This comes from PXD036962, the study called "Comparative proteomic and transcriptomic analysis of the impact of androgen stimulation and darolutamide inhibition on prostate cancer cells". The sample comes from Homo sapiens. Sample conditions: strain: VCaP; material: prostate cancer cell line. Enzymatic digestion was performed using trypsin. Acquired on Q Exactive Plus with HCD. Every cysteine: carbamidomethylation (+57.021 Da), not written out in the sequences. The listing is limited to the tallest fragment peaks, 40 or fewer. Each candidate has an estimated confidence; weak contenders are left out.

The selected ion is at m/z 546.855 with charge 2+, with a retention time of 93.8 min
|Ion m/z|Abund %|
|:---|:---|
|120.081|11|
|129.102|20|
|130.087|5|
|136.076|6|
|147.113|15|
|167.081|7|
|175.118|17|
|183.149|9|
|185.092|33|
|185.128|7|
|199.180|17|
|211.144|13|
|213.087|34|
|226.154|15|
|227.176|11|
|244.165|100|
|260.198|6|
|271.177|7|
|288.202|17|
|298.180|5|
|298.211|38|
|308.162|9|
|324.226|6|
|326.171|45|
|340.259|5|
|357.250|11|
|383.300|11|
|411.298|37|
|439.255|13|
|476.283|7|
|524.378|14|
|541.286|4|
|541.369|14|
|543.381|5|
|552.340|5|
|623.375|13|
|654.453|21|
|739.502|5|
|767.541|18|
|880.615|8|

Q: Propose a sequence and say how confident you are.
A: DPLLLAIIPK (secure)

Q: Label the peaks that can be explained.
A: y1 at 147.113 | y2 at 244.165 | y3 at 357.250 | y5 at 541.369 | y6 at 654.453 | y7 at 767.541 | y8 at 880.615 | b2 at 213.087 | b3 at 326.171 | b4 at 439.255 | b5 at 552.340 | b6 at 623.375 | y1-H2O at 129.102 | y1-NH3 at 130.087 | y2-H2O at 226.154 | b3-H2O at 308.162 | a2 at 185.092 | a3 at 298.180 | internal-PL-CO at 183.149 | internal-LA at 185.128 | internal-LL-CO at 199.180 | internal-PL at 211.144 | internal-LL at 227.176 | internal-LLA at 298.211 | internal-PLL at 324.226 | internal-LLL at 340.259 | internal-LLLA at 411.298